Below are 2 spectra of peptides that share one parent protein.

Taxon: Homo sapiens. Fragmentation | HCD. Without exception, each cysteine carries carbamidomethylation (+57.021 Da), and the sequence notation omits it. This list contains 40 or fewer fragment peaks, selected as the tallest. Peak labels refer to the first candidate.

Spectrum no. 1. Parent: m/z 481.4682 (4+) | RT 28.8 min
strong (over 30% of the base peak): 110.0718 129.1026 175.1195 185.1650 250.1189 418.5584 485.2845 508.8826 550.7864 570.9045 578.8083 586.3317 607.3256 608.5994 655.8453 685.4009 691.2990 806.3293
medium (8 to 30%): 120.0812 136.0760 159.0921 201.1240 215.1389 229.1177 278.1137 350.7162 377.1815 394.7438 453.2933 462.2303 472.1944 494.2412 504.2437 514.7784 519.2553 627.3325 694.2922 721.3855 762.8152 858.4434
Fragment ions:
- y1 +R, 175.1195
- y4 +EQS, 519.2553
- y6 +GD, 691.2990
- y7 +D, 806.3293
- y8^2+ +H, 472.1944
- y12^2+, 694.2922
- y13^2+ +H, 762.8152
- y13^3+, 508.8826
- y15^3+ +GE, 570.9045
- y16^3+ +L, 608.5994
- a2, 185.1650
- immonium H, 110.0718
Candidates:
#1 VLGEHDLSEHDGDEQSR (secure)

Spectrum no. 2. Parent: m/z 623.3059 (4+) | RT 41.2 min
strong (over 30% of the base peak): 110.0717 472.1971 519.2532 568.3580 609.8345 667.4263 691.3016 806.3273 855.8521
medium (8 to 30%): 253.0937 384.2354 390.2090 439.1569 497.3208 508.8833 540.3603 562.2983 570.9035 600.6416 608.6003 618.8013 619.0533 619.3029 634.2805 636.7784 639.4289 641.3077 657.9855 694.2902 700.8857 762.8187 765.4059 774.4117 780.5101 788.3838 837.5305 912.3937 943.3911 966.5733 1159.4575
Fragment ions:
- y3 +QSR, 390.2090
- y4 +E, 519.2532
- y5 +D, 634.2805
- y6 +G, 691.3016
- y7 +D, 806.3273
- y8 +H, 943.3911
- y8^2+, 472.1971
- y10 +SE, 1159.4575
- y11^2+ +L, 636.7784
- y12^2+ +D, 694.2902
- y13^2+ +H, 762.8187
- y13^3+, 508.8833
- y15^2+ +GE, 855.8521
- y15^3+, 570.9035
- y16^2+ +L, 912.3937
- y16^3+, 608.6003
- b3 +RNL, 384.2354
- b4 +I, 497.3208
- b5 +A, 568.3580
- b6 +V, 667.4263
- b7 +L, 780.5101
- b8 +G, 837.5305
- b9 +E, 966.5733
- b11^2+ +HD, 609.8345
- b14^2+ +LSE, 774.4117
- b15^3+ +H, 562.2983
- b16^3+ +D, 600.6416
- b18^3+ +GD, 657.9855
- b13-H2O^2+, 700.8857
- b14-H2O^2+, 765.4059
- a5, 540.3603
- a6, 639.4289
- p-H2O^4+, 618.8013
- p-NH3^4+, 619.0533
- HD internal, 253.0937
- GEHD internal, 439.1569
- immonium H, 110.0717
- p-NH3^4+ isotope, 619.3029
Candidates:
#1 RNLIAVLGEHDLSEHDGDEQSR (secure)

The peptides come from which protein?
Coagulation factor VII (F7, P08709).

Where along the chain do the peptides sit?
RNLIAVLGEHDLSEHDGDEQSR (262-283), VLGEHDLSEHDGDEQSR (267-283).

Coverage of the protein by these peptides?
22 of 466 residues covered (5%).